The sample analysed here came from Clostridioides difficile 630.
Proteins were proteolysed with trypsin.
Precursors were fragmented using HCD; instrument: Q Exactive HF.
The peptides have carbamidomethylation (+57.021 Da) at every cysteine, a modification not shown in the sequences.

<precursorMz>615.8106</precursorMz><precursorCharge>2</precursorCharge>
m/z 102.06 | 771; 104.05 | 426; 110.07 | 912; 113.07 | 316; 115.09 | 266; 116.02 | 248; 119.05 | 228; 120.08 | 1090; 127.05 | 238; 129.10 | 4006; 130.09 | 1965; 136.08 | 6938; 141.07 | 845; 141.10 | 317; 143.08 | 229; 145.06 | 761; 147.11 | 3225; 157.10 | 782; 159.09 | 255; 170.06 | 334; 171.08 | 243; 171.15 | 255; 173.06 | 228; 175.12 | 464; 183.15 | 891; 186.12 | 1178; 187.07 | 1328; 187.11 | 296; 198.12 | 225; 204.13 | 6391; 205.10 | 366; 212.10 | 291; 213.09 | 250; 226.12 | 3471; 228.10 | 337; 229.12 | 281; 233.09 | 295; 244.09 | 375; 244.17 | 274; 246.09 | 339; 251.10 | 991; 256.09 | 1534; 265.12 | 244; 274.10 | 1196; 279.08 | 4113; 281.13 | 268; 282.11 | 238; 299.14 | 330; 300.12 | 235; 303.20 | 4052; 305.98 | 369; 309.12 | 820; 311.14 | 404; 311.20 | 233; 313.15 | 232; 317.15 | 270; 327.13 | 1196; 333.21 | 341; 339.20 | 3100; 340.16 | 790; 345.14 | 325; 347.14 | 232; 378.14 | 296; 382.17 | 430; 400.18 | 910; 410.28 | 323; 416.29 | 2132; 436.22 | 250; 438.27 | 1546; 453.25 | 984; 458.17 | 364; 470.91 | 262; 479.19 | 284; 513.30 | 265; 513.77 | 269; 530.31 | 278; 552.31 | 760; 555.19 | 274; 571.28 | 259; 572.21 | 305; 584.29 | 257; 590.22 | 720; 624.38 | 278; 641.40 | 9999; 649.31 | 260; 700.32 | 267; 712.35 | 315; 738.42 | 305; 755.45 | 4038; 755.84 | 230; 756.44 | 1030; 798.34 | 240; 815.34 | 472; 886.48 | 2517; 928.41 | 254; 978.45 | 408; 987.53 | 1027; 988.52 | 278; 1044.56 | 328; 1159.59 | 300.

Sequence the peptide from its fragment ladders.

A neutral mass of 1229.607 Da follows from the precursor at m/z 615.8106 with charge 2+.

The y series goes from the C-terminus, and its starting value is water plus a proton (19.018):
y1 147.11: +128.09 = K
y2 204.13: +57.02 = G
y3 303.20: +99.07 = V
y4 416.29: +113.09 = L/I
y6 641.40: +225.11 = a gap that fits P + Q (order open)
y7 755.45: +114.05 = N
y8 886.48: +131.03 = M
y9 987.53: +101.05 = T
y10 1044.56: +57.03 = G
y11 1159.59: +115.03 = possibly D
From the final y ion to the full peptide (MH+): 71.02 = A

b series | from N-terminus | start H+ (1.007):
b 187.07: +186.06 = a gap that fits W, or A + D, or E + G (order open)
b 244.09: +57.02 = G
b 345.14: +101.05 = T
b 590.22: +245.08 = a gap that fits M + N (order open)
b 815.34: +225.12 = a gap that fits P + Q (order open)
b 928.41: +113.07 = L/I
Last b ion to whole peptide (MH+, less water): 284.19 = a gap that fits K + R (order open)

Together the steps give A<gap 115.03>GTMN<gap 225.12>LVGK, with each open stretch written as its mass. Each L may be isoleucine.

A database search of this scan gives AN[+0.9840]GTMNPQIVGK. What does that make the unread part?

N[+0.9840] weighs 115.027, for the gap of 115.03.
PQ weighs 225.111, for the gap of 225.12.
The peptide's calculated mass is 1229.607 Da.

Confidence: 99%
Labelled peaks:
| m/z | ion |
|---|---|
| 104.05 | M immonium |
| 129.10 | y1-H2O |
| 130.09 | y1-NH3 |
| 145.06 | internal N[+0.9840]G-CO |
| 147.11 | y1 |
| 157.10 | internal VG |
| 173.06 | internal N[+0.9840]G |
| 186.12 | y2-H2O |
| 187.07 | b2 |
| 187.11 | y2-NH3 |
| 198.12 | internal PQ-CO |
| 204.13 | y2 |
| 205.10 | internal TM-CO |
| 212.10 | internal NP |
| 226.12 | internal PQ |
| 233.09 | internal TM |
| 244.09 | b3 |
| 246.09 | internal MN |
| 256.09 | internal N[+0.9840]GT-H2O |
| 274.10 | internal N[+0.9840]GT |
| 303.20 | y3 |
| 317.15 | a4 |
| 327.13 | b4-H2O |
| 339.20 | internal PQI |
| 340.16 | internal NPQ |
| 345.14 | b4 |
| 347.14 | internal TMN |
| 416.29 | y4 |
| 438.27 | internal PQIV |
| 453.25 | internal NPQI |
| 458.17 | b5-H2O |
| 513.77 | y10-H2O^2 |
| 571.28 | y11-H2O^2 |
| 572.21 | b6-H2O |
| 590.22 | b6 |
| 624.38 | y6-NH3 |
| 641.40 | y6 |
| 738.42 | y7-NH3 |
| 755.45 | y7 |
| 815.34 | b8 |
| 886.48 | y8 |
| 928.41 | b9 |
| 987.53 | y9 |
| 1044.56 | y10 |
| 1159.59 | y11 |